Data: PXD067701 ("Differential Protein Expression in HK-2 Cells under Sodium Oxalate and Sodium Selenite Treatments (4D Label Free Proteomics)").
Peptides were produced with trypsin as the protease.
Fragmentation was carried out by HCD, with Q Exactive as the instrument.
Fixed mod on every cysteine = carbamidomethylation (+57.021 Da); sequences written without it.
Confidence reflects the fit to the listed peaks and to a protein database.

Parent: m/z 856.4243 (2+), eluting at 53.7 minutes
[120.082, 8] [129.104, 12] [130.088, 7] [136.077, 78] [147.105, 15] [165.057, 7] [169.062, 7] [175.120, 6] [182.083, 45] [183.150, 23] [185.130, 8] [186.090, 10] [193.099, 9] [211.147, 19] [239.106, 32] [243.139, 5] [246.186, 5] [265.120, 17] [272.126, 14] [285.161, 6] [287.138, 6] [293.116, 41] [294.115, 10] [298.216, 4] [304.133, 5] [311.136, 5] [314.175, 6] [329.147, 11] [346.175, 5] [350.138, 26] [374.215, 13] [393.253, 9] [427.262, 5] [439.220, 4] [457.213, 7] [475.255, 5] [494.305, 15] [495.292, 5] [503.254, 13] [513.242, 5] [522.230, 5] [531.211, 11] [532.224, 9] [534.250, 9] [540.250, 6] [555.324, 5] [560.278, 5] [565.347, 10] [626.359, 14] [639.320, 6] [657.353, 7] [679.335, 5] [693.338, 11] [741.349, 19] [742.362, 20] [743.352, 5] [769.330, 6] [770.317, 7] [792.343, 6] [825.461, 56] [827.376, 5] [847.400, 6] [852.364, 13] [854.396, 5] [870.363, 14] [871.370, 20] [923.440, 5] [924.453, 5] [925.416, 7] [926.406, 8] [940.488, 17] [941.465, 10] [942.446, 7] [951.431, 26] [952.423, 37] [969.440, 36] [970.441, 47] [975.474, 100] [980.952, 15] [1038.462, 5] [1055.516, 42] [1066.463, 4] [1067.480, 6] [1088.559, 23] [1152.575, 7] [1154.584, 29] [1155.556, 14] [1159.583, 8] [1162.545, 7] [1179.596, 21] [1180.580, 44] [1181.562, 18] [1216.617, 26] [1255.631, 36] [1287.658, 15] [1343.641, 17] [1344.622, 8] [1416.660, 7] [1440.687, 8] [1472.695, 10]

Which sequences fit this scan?
GDVGQTVDDPYATFVK
ID confidence: 99%

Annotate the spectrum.
120.082 is imm(F), 129.104 is y1-H2O+, 130.088 is y1-NH3+, 136.077 is imm(Y), 246.186 is y2+, 272.126 is b3+, 285.161 is internal-VGQ, 287.138 is internal-GQT, 311.136 is b4-H2O+, 329.147 is b4+, 393.253 is y3+, 457.213 is b5+, 494.305 is y4+, 540.250 is b6-H2O+, 565.347 is y5+, 639.320 is b7-H2O+, 825.461 is y7+, 847.400 is precursor-H2O++, 870.363 is b9-NH3+, 940.488 is y8+, 1055.516 is y9+, 1154.584 is y10+, 1255.631 is y11+, 1440.687 is y13+

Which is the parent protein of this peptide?
Cofilin-1 (CFL1, P23528), residues 58 to 73.

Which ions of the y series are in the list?
y2, y3, y4, y5, y7, y8, y9, y10, y11 and y13.

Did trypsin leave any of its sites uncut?
None.